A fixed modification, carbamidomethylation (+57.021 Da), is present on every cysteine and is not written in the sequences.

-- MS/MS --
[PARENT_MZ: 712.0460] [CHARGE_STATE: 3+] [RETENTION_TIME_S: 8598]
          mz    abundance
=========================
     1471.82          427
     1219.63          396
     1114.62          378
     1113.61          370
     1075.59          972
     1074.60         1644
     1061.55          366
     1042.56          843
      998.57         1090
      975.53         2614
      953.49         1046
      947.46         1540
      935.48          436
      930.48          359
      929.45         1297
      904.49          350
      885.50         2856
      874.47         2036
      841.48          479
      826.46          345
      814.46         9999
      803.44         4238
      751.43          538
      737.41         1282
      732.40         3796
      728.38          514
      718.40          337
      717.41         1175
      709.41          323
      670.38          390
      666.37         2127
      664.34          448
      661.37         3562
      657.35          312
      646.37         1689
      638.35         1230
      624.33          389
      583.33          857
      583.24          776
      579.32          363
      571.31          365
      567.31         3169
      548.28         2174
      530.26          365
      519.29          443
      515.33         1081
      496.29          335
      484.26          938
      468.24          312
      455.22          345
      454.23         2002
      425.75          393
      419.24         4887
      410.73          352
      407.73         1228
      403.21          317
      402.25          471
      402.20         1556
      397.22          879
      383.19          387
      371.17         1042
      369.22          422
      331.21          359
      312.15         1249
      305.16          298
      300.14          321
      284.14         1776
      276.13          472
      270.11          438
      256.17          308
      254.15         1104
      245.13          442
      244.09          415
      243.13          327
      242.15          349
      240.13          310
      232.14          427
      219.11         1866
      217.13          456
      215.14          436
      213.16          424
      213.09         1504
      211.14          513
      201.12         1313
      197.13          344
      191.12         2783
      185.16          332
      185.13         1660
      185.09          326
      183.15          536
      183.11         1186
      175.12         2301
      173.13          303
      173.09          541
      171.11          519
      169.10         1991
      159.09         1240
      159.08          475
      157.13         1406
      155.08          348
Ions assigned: 159.09 [Imm-W] | 175.12 [y1] | 191.12 [a2] | 219.11 [b2] | 256.17 [int AAL] | 276.13 [b3] | 305.16 [y2-NH3] | 371.17 [int SPW] | 397.22 [int PWI] | 419.24 [y3] | 484.26 [int ISPW] | 496.29 [int PWIV] | 530.26 [y4-H2O] | 548.28 [y4] | 661.37 [y5] | 664.34 [b7] | 732.40 [y6] | 803.44 [y7] | 874.47 [y8] | 929.45 [b9-H2O] | 947.46 [b9] | 975.53 [y9] | 1074.60 [y10]
Peptide: AFGTSISPWIVTAAALEPFR
P(correct): 99%
Modified residues: none; Elemental formula: C101H152N24O27; Explained intensity: 38%; Cleavages seen: 13 of 19; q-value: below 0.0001; Protein's organism: Ruegeria pomeroyi; Order not fixed by the main ion series: A1-F2, T4-S7, P8-W9, P18-F19
Likely also present: LAPDVAAIVATDIAPAMLAVGR, charge 3, m/z 712.40; its peaks: 185.13 [b2] | 232.14 [y2] | 331.21 [y3] | 515.33 [y5] | 567.31 [b6] | 638.35 [b7] | 646.37 [y6] | 717.41 [y7] | 751.43 [b8] | 814.46 [y8] | 885.50 [y9] | 1113.61 [y11]

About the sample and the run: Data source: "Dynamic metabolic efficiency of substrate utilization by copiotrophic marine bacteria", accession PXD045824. The study covers Alteromonas macleodii and Ruegeria pomeroyi DSS-3. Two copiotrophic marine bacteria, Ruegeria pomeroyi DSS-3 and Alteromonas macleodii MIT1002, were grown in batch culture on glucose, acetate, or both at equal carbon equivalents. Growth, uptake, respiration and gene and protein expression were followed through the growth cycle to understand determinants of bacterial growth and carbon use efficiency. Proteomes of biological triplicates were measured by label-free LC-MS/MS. The sample: strain: DSS-3; material: cells; medium: acetate. The proteins underwent trypsin digestion. The spectra were recorded on Orbitrap Fusion.